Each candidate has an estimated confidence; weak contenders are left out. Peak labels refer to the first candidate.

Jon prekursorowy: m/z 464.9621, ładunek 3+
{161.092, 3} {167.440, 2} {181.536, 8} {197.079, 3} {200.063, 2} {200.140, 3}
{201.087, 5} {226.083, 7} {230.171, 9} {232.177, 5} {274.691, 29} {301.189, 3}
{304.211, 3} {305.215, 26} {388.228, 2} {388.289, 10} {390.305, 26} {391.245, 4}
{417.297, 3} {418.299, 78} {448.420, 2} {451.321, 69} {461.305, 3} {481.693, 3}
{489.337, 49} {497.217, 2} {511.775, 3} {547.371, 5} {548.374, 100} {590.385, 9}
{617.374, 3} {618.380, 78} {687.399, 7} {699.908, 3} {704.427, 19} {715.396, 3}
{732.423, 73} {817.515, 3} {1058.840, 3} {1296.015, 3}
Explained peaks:
451.321	y1 +K(tmtpro)
548.374	y2 +P
274.691	y2++
418.299	b1 +(tmtpro)-I
489.337	b2 +A
618.380	b3 +E
732.423	b4 +N
715.396	b4-NH3
390.305	a1
590.385	a3
704.427	a4
201.087	internal AE
305.215	cleaved tag
Best candidate: (tmtpro)-IAENLPK(tmtpro) (98%)
Molecular formula: C51[13C]14H111N11[15N]4O17
Monoisotopic mass: 1391.8633 Da
Precursor error: +0.8 ppm
Share of listed intensity explained: 84%
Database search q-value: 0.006
Organism: Mus musculus
Neutral mass: 1391.864 Da
Order not fixed by the main ion series: none

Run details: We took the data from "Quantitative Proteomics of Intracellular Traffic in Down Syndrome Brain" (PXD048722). This one is from Mus musculus. The protease here was trypsin. Instrument: Orbitrap Fusion.